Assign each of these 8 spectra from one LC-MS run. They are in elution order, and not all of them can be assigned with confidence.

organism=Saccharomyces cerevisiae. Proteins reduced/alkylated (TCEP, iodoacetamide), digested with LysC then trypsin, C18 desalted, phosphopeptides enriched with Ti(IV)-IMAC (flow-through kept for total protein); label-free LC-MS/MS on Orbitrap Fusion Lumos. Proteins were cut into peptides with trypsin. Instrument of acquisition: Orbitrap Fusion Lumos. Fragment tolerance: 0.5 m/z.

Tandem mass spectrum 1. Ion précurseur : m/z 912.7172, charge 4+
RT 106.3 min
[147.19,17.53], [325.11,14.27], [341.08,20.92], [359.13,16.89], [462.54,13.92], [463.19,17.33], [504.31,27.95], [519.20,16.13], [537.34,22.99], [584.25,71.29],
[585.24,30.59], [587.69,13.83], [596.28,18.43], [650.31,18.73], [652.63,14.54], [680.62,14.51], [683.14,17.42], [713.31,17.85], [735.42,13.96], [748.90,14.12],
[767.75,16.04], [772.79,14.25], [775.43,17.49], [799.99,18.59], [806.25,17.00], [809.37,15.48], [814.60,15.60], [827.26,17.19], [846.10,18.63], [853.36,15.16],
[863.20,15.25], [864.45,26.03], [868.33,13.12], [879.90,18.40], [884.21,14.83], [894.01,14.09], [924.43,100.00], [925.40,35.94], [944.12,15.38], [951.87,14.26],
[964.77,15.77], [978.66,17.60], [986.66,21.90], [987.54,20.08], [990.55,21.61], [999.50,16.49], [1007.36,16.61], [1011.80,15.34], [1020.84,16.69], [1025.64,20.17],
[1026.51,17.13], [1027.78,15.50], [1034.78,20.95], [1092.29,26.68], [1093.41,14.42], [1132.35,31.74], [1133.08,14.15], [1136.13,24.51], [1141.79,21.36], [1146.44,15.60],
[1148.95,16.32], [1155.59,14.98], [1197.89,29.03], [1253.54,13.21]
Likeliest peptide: EGS(ph)PAILTTGKPSSRPQDAPPLIVETPNEPGAPSR at M+1 (low, 40%); alternatively EGS(ph)PALLTTGKPSSRPQDAPPLIVETPNEPGAPSR at M+1 (low, 40%); alternatively EGSPAILTTGKPSS(ph)RPQDAPPLIVETPNEPGAPSR at M+1 (very low, 5%)
Observed mass: 3646.840 Da (M+1 peak)
Fragment annotation for the leading candidate: 341.08 y3-H2O, 359.13 y3, 519.20 b11-H3PO4++, 537.34 b6-H3PO4, 584.25 y6, 585.24 y6 isotope, 650.31 b7-H3PO4, 713.31 y7, 809.37 y8-H2O, 827.26 y8, 924.43 y9, 925.40 y9 isotope, 951.87 b18++, 1007.36 b10, 1025.64 y10, 1092.29 b22-H3PO4++, 1132.35 b22-H2O++, 1253.54 y12

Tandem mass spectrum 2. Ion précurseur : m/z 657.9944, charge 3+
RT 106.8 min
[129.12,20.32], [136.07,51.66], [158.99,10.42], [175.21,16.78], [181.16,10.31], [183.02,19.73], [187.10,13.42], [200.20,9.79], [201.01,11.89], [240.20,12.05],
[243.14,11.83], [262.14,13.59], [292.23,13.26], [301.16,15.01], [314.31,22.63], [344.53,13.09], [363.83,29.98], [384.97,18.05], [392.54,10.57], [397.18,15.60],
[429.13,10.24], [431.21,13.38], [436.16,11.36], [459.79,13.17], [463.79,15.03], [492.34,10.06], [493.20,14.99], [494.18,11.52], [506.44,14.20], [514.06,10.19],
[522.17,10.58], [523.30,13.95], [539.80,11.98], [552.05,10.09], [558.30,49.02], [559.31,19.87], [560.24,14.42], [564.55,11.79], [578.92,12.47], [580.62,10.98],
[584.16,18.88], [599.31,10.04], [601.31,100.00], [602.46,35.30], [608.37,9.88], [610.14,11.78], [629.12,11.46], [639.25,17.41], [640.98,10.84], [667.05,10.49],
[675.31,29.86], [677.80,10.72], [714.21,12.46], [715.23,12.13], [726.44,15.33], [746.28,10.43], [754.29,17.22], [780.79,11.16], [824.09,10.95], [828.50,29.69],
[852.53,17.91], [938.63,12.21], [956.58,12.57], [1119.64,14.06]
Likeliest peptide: NRAFS(ph)PVYQNIPLESR at M+1 (high, 99%)
Formula: C84H132N25O28P
Calculated mass: 1969.9411 Da
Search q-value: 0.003
Observed mass: 1970.961 Da (M+1 peak)
Fragment annotation: 136.07 Imm-Y, 175.21 y1, 243.14 a2, 262.14 y2, 314.31 a3, 523.30 b9-H3PO4++, 558.30 b5-H3PO4, 559.31 b5-H3PO4 isotope, 580.62 b10-H3PO4++, 601.31 y5, 602.46 y5 isotope, 610.14 y10++, 639.25 b5-NH3, 828.50 y7, 852.53 b7, 956.58 y8, 1119.64 y9

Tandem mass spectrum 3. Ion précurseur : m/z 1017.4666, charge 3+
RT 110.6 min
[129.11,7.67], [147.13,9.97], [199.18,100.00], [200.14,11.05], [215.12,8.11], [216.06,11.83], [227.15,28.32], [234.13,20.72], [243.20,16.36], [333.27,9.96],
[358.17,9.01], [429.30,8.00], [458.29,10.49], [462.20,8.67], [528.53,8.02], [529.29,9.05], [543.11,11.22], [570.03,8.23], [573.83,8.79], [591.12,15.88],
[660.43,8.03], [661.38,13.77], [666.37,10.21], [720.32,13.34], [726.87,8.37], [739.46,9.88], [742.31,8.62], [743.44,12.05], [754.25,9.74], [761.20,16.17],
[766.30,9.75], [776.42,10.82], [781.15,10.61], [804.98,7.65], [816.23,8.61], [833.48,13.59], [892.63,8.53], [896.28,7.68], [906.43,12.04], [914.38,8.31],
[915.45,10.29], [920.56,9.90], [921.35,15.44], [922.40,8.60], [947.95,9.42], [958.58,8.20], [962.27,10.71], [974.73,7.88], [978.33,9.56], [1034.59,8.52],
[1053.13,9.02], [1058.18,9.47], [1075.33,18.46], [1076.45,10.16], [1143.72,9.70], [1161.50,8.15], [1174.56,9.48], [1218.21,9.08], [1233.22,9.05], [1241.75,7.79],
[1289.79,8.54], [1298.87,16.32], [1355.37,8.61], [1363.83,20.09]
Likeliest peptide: LIEDS(ph)DNDIDHAKDVDVNQLEEEVSK at M+1 (high, 98%)
Formula: C123H198N33O55P
Calculated mass: 3048.3449 Da
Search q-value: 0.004
Observed mass: 3049.378 Da (M+1 peak)
Fragment annotation: 129.11 y1-H2O, 147.13 y1, 199.18 a2, 227.15 b2, 234.13 y2, 333.27 y3, 462.20 y4, 720.32 y6, 743.44 y13-H2O++, 804.98 y21+++, 833.48 y7, 920.56 y16++, 1034.59 y18++, 1174.56 y10

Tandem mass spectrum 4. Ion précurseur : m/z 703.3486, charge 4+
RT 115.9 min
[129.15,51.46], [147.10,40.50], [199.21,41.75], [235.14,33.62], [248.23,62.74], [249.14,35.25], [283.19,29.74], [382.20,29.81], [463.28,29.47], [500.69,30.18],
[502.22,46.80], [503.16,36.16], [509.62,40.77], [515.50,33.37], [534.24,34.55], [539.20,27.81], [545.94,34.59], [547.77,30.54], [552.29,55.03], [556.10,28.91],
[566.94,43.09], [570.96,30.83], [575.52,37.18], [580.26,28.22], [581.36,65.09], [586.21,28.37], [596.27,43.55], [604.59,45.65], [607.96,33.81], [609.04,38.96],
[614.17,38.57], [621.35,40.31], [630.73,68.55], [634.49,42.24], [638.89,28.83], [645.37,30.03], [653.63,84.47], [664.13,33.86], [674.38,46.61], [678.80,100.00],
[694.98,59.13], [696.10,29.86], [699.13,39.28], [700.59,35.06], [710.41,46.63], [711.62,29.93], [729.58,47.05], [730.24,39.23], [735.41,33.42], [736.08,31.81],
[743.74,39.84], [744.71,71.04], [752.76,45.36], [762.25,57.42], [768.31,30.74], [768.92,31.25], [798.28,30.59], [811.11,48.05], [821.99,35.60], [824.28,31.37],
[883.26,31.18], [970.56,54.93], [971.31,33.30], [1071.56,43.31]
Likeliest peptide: RGS(ph)VPANFHGNSLSPHTFISDLFTK at M+1 (high, 98%)
Formula: C123H186N35O39P
Calculated mass: 2808.3385 Da
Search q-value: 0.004
Observed mass: 2809.365 Da (M+1 peak)
Fragment annotation: 129.15 a1 or y1-H2O, 147.10 y1, 248.23 y2, 283.19 b3-H3PO4, 382.20 b4-H3PO4, 463.28 b4-NH3, 552.29 b10++, 580.26 b16+++, 678.80 prec-H3PO4++++, 710.41 y6, 762.25 b7, 970.56 y8, 1071.56 y9

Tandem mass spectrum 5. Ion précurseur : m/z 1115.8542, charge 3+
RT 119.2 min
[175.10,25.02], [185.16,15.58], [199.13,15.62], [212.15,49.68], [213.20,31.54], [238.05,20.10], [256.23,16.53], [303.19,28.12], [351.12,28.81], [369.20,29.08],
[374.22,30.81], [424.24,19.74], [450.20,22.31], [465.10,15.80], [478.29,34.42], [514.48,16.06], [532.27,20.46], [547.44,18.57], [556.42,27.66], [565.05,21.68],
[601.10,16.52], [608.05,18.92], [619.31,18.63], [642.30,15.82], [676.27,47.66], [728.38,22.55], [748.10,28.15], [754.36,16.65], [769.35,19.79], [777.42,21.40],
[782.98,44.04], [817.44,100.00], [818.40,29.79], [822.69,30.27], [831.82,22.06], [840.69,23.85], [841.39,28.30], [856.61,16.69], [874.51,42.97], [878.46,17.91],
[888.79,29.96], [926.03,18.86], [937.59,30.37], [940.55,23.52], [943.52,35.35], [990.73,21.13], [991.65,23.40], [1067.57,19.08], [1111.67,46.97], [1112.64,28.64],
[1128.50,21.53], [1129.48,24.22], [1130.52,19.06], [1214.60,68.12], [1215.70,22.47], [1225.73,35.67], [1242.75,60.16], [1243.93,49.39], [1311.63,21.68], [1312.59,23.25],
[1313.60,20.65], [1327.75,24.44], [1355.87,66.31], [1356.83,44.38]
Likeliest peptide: LNLHPTPTPGTIIPNPDSS(ph)PSSGS(ph)PTSSAAQR at M+1 (medium, 80%); alternatively LNLHPTPTPGTIIPNPDS(ph)SPSSGS(ph)PTSSAAQR at M+1 (very low, 15%)
The site of the modification is ambiguous.
Observed mass: 3344.541 Da (M+1 peak)
Fragment annotation for the leading candidate: 175.10 y1, 303.19 y2, 374.22 y3, 478.29 b4, 532.27 y5, 619.31 y6, 676.27 b6, 817.44 y8, 818.40 y8 isotope, 841.39 y16++, 874.51 b8, 943.52 y10-H3PO4, 1111.67 b11-H2O, 1128.50 y11, 1129.48 b11, 1130.52 b11 isotope, 1214.60 y13-H3PO4, 1242.75 b12, 1243.93 b12 isotope, 1312.59 y13, 1313.60 y13 isotope, 1327.75 a13, 1355.87 b13, 1356.83 b13 isotope

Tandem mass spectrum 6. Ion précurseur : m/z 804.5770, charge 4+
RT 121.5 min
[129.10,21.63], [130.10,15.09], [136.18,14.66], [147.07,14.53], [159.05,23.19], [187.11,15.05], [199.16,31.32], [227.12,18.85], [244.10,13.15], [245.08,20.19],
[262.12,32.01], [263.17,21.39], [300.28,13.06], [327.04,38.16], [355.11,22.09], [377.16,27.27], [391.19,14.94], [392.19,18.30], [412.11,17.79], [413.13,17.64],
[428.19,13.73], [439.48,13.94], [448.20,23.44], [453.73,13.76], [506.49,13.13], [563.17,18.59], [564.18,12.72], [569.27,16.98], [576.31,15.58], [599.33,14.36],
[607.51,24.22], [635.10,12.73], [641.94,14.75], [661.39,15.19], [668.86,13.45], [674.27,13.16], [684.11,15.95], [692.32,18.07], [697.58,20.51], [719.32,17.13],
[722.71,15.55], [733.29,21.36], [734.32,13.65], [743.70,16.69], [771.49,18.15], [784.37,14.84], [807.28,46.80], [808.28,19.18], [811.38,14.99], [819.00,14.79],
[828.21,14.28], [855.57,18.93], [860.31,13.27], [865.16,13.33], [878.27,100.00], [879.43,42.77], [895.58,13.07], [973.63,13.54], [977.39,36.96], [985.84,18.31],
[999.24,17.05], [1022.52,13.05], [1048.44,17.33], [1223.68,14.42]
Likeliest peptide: LIQGLS(ph)DDDDAKS(ph)EQEFDAVADEDADDK at M+1 (high, 99%)
Formula: C125H194N32O63P2
Calculated mass: 3213.2436 Da
Observed mass: 3214.279 Da (M+1 peak)
Fragment annotation: 129.10 y1-H2O, 147.07 y1, 199.16 a2, 227.12 b2, 244.10 y2-H2O, 245.08 y2-NH3, 262.12 y2, 377.16 y3, 448.20 y4, 563.17 y5, 674.27 b6-H2O or y6-H2O, 692.32 b6 or y6, 784.37 y14++, 807.28 y7, 808.28 y7 isotope, 860.31 y8-H2O, 878.27 y8, 879.43 y8 isotope, 977.39 y9, 1048.44 y10

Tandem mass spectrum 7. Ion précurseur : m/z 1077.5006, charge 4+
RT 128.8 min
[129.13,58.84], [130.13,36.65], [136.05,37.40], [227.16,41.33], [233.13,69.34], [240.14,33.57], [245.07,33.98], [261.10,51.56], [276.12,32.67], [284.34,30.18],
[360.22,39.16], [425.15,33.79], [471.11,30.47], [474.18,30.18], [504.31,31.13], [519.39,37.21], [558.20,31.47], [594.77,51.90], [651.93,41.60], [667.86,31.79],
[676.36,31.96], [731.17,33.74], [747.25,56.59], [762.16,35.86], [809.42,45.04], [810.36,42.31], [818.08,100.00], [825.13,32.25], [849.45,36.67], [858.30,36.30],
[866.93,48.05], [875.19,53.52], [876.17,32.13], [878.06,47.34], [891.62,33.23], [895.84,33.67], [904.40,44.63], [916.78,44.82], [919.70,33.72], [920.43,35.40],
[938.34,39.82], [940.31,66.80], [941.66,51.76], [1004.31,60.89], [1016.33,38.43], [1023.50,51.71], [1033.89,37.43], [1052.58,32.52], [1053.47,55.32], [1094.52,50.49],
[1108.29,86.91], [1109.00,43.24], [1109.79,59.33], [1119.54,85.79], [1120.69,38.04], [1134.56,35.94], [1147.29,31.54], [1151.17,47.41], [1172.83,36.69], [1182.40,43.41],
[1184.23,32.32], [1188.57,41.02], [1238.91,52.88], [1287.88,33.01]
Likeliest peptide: SDKTDDYDIEIAPQRQEPLPYVPEGYS(ph)PFQQDDIEK at M+1 (medium, 80%); alternatively SDKTDDYDIEIAPQRQEPLPYVPEGY(ph)SPFQQDDIEK at M+1 (very low, 15%)
The site of the modification is ambiguous.
Observed mass: 4305.973 Da (M+1 peak)
Fragment annotation for the leading candidate: 136.05 Imm-Y, 276.12 y2, 504.31 y4, 747.25 y6, 825.13 b7, 875.19 y7, 876.17 y7 isotope, 938.34 b16++, 940.31 b8, 1108.29 b19++, 1119.54 y9, 1120.69 y9 isotope, 1182.40 b10, 1188.57 y10-H3PO4, 1287.88 b22++

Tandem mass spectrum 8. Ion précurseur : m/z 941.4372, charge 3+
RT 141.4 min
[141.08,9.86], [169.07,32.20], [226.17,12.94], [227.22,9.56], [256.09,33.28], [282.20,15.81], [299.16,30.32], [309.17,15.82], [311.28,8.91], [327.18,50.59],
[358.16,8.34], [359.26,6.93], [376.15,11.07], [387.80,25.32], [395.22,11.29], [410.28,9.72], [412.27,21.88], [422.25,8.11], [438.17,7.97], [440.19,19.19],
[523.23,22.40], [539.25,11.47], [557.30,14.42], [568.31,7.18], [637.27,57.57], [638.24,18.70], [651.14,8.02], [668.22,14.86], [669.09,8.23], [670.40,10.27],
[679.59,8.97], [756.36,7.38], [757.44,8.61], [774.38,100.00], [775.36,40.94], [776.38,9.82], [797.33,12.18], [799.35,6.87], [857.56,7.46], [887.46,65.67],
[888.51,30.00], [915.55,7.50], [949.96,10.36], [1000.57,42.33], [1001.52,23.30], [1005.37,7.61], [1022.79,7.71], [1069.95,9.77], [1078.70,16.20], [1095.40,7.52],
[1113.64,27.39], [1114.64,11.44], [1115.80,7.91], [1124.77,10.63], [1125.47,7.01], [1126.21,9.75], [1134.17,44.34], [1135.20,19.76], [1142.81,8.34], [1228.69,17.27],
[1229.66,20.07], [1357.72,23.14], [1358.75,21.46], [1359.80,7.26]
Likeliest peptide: TGPAIQEES(ph)DNEIEDLLIHNFNSR at M+1 (high, 98%)
Formula: C116H182N33O47P
Calculated mass: 2820.2603 Da
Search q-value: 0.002
Observed mass: 2821.290 Da (M+1 peak)
Fragment annotation: 141.08 b2-H2O, 256.09 b3, 299.16 a4, 309.17 b4-H2O, 327.18 b4, 358.16 y3-H2O, 376.15 y3, 387.80 y6++, 412.27 a5, 422.25 b5-H2O, 440.19 b5, 523.23 y4, 557.30 y9++, 568.31 b6, 637.27 y5, 638.24 y5 isotope, 679.59 y11++, 756.36 y6-H2O, 757.44 y6-NH3, 774.38 y6, 775.36 y6 isotope, 797.33 b14++, 857.56 y14++, 887.46 y7, 888.51 y7 isotope, 1000.57 y8, 1001.52 y8 isotope, 1078.70 y18-H3PO4++, 1113.64 y9, 1114.64 y9 isotope, 1142.81 y19-H3PO4++, 1228.69 y10, 1357.72 y11, 1358.75 y11 isotope